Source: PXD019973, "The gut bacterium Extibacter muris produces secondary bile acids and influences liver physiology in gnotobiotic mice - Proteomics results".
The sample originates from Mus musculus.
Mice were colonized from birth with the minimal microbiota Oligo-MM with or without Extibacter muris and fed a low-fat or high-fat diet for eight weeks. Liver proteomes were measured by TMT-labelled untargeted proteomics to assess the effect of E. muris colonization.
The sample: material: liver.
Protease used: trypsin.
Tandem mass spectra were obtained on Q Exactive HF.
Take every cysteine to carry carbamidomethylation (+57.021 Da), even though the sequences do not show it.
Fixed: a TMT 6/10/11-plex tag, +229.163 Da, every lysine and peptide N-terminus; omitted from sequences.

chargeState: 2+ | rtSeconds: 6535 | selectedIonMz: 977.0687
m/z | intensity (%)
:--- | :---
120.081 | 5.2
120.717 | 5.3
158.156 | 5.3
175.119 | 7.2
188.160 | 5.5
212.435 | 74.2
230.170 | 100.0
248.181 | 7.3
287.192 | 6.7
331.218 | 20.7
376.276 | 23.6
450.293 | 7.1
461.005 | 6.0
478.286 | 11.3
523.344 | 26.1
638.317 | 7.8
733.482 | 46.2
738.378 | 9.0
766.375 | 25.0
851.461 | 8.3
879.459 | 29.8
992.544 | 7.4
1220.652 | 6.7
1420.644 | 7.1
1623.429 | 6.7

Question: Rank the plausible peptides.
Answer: TFCQLILDPIFK
Assignment confidence: very high

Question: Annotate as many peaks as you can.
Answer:
Imm-F 120.081
intact tag 230.170
b_1 331.218
y_1 376.276
a_2 450.293
b_2 478.286
y_2 523.344
b_3 638.317
y_4 733.482
a_4 738.378
b_4 766.375
a_5 851.461
b_5 879.459
b_6 992.544
b_8 1220.652

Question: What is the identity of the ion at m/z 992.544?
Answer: The annotation at m/z 992.544 is b_6, which stands for the first 6 residues (TFCQLI), charge 1+.

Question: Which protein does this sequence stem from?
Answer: Elongation factor 2 (Eef2, P58252), residues 288 to 299.

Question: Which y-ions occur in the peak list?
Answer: y1, y2 and y4.

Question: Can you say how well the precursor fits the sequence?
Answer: Computed m/z 977.0678, giving +0.9 ppm error.